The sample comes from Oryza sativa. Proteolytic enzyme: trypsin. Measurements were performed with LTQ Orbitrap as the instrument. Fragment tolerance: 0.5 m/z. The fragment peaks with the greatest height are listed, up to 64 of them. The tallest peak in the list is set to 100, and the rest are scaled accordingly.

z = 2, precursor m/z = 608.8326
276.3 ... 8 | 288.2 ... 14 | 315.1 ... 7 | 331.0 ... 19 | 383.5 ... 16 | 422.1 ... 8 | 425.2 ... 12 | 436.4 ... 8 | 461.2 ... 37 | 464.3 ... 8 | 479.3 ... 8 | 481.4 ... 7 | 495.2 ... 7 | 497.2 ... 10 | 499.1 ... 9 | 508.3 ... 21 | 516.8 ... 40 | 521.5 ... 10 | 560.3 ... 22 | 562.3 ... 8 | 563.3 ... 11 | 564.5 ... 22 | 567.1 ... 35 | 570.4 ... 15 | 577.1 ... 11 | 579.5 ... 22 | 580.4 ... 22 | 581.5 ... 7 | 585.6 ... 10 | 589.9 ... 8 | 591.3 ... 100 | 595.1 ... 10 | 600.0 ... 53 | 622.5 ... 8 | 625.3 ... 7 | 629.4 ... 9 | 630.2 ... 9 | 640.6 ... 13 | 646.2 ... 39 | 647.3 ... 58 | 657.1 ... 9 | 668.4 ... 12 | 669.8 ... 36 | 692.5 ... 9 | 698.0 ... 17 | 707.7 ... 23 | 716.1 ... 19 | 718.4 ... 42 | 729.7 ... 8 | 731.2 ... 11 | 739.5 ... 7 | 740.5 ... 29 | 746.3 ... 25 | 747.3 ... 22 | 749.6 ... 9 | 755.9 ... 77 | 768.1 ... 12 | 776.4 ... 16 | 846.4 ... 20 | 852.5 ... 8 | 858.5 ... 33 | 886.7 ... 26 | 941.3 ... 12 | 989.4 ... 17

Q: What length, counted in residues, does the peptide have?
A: 11 residues.

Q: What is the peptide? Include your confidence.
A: {"ALWQASVNATR": "99%"}

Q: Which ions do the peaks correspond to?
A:
y2	276.3
y4	461.2
y5	560.3
y6	647.3
y7	718.4
y8	846.4
y9 2+	516.8
b5	570.4
y6-H2O 2+	315.1
b4-H2O	481.4
b8-H2O	852.5
prec-H2O 2+	600.0